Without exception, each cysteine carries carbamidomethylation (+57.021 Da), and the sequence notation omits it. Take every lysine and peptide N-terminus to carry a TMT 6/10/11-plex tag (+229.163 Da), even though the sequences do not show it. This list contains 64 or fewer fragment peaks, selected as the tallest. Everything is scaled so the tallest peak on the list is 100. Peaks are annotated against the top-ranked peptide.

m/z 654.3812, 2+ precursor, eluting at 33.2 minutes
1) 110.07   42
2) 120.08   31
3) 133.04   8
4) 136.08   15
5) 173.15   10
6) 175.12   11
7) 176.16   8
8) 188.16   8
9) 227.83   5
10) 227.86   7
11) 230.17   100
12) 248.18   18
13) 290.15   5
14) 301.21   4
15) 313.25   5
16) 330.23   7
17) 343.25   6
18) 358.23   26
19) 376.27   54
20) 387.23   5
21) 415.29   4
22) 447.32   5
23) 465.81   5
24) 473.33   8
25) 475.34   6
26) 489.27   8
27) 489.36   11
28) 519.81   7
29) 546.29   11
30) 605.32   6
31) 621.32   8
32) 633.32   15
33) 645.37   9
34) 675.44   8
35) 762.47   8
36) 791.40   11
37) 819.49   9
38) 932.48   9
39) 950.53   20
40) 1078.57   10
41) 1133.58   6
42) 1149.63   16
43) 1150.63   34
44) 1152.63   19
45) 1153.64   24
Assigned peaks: cleaved tag = 230.17 | y1+ = 376.27 | b1+ = 358.23 | y6+ = 950.53 | b4+ = 633.32 | b3+ = 546.29 | y2+ = 489.36 | p-H2O++ = 645.37 | b6+ = 932.48 | y5+ = 819.49 | y4+ = 762.47 | y3+ = 675.44 | a1+ = 330.23 | a4+ = 605.32
Proposed peptide: QMGSWLK - confident, 99%
Share of listed intensity explained: 45%
Cleavages seen: 6 of 6
Protein: Plasma alpha-L-fucosidase (FUCA2, Q9BTY2)
Protein positions: 355-361
Observed mass: 1306.748 Da
Order not fixed by the main ion series: none

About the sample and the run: The sample originates from Homo sapiens. Digestion protease: trypsin. MS2 spectra: HCD, acquired on Orbitrap Exploris 480.